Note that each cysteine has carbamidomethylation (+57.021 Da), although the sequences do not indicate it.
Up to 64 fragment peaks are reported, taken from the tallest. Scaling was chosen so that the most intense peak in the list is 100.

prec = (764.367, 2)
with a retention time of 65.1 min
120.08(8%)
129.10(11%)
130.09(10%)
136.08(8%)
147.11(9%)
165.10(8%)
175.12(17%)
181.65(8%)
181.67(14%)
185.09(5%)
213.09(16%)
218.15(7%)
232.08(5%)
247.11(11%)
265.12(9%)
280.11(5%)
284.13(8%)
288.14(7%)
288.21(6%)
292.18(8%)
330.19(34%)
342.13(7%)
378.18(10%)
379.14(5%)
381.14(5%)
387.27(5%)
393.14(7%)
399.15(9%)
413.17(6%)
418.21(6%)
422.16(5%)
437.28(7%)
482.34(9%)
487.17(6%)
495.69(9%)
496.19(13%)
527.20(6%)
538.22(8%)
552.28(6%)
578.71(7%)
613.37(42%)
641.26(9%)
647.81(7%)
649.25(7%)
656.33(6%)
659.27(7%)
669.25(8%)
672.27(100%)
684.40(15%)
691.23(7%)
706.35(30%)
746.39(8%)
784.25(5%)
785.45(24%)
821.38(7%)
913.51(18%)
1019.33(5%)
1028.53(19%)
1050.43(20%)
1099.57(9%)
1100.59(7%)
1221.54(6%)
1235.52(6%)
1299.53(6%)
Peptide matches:
1. (+42.01)-SSPDADQTAPEVLR - confident
Formula: C63H102N18O26; Monoisotopic mass: 1526.7213 Da; Intensity explained: 25%; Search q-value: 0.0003; Source protein: DNA ligase A (ligA, P9WNV1)
Assignments: y1+ 175.12 | int(PDA) 284.13 | y2+ 288.21 | y3+ 387.27 | int(PDAD) 399.15 | y5+ 613.37 | y12-NH3++ 647.81 | y12++ 656.33 | y6+ 684.40 | y7+ 785.45 | y8+ 913.51 | y9+ 1028.53 | y10+ 1099.57

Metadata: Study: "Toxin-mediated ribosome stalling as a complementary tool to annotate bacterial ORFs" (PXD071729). The origin of the sample is Mycobacterium tuberculosis H37Rv. Proteins were digested with trypsin. Spectrometer: Orbitrap Eclipse.